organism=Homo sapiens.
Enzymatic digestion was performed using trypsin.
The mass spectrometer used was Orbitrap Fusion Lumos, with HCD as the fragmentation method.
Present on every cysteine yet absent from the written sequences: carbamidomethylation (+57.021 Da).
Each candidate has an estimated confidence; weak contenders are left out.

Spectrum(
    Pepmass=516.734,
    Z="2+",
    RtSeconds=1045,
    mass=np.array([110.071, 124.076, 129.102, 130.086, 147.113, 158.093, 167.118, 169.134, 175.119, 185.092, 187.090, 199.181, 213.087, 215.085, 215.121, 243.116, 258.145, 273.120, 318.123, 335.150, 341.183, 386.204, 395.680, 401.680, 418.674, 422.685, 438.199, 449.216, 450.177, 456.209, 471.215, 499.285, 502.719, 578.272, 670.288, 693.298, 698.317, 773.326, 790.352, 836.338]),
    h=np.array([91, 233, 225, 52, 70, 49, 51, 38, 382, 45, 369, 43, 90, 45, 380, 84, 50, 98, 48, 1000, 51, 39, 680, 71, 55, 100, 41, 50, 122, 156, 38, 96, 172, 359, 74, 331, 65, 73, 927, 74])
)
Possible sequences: unidentified
Observed mass: 1031.453 Da